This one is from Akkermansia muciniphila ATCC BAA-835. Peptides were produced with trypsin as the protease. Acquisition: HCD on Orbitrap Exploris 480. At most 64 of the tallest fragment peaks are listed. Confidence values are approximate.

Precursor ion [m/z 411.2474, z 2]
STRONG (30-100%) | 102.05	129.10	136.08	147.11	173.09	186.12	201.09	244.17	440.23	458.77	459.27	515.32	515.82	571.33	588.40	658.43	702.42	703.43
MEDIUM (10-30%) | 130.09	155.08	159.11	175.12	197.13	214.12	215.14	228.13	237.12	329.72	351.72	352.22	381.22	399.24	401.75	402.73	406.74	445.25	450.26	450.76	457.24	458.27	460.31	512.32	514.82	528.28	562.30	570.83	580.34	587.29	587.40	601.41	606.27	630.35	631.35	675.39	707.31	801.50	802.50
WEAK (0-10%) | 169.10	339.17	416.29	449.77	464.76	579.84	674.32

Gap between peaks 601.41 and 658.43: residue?
Subtraction gives 57.02, which matches the residue mass of glycine (G) (57.02).

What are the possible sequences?
YGGKGVLK (prob. 0.99)

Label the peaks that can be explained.
129.10 = y1-H2O, 130.09 = y1-NH3, 136.08 = imm(Y), 147.11 = y1, 329.72 = y7++, 402.73 = parent-NH3++, 416.29 = y4, 562.30 = b6, 601.41 = y6, 658.43 = y7, 675.39 = b7

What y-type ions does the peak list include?
y1, y4, y6 and y7.

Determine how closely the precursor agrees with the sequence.
The computed m/z is 411.2476; the error is therefore -0.5 ppm.

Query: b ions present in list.
b6 and b7.

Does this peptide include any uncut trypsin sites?
1; cleavage was missed after K4.